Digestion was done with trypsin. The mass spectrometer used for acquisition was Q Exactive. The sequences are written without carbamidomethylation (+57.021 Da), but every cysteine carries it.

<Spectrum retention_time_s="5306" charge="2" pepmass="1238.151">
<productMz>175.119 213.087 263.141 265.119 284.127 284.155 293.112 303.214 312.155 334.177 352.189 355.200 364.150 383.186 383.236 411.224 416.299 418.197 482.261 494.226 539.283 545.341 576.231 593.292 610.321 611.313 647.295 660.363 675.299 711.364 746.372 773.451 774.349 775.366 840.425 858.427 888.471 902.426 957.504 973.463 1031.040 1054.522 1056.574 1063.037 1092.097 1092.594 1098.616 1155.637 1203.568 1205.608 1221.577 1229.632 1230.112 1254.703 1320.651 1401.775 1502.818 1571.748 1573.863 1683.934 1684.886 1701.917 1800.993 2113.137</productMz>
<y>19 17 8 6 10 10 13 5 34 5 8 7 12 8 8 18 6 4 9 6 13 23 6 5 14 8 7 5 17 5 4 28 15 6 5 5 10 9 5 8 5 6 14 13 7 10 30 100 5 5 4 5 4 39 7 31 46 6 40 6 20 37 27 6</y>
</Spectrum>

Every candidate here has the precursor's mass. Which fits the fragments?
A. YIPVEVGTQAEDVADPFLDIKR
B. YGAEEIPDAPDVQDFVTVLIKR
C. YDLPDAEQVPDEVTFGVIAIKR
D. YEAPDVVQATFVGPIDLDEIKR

Answer: D

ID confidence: 0.90
Peak labels: 175.119 [y1+]; 213.087 [int(PD)]; 265.119 [a2+]; 293.112 [b2+]; 303.214 [y2+]; 312.155 [int(PDV)]; 364.150 [b3+]; 411.224 [int(PDVV)]; 416.299 [y3+]; 539.283 [int(PDVVQ)]; 545.341 [y4+]; 576.231 [b5+]; 610.321 [int(PDVVQA)]; 660.363 [y5+]; 675.299 [b6+]; 773.451 [y6+]; 888.471 [y7+]; 902.426 [b8+]; 973.463 [b9+]; 1056.574 [y19++]; 1092.097 [y20++]; 1092.594 [y20++ isotope]; 1098.616 [y9+]; 1155.637 [y10+]; 1203.568 [b11-H2O+]; 1221.577 [b11+]; 1229.632 [prec-NH3++]; 1254.703 [y11+]; 1320.651 [b12+]; 1401.775 [y12+]; 1502.818 [y13+]; 1573.863 [y14+]; 1684.886 [y15-NH3+]; 1701.917 [y15+]; 1800.993 [y16+]